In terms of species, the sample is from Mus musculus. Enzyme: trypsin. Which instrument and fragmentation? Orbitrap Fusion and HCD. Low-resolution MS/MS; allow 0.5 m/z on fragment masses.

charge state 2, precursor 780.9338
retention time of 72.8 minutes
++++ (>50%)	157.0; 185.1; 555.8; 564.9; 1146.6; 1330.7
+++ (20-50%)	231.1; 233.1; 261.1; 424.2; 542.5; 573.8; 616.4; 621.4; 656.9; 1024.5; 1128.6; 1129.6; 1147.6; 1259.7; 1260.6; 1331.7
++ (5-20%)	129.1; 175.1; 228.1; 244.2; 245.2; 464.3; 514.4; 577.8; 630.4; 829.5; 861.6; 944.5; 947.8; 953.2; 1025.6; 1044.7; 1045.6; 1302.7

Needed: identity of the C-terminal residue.
V (valine).

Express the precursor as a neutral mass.
Neutral mass: 1559.853 Da; formula: (m/z − 1.00728) × 2.

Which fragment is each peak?
ion	m/z
y2+ +LV	231.1
y10+	1044.7
b2+ +SS	175.1
b9+	829.5
b10+ +D	944.5
b11+ +T	1045.6
b12+ +T	1146.6
b12++	573.8
b13+ +I	1259.7
b13++	630.4
b14+ +A	1330.7
b2-H2O+	157.0
b3-H2O+	228.1
b12-H2O+	1128.6
a14+	1302.7
b12-H2O+ 13C	1129.6
b12+ 13C	1147.6
b13+ 13C	1260.6
b14+ 13C	1331.7

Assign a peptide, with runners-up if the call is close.
SSAASLGRVDTTIALV
Confidence: 0.99
Lower-ranked matches: none found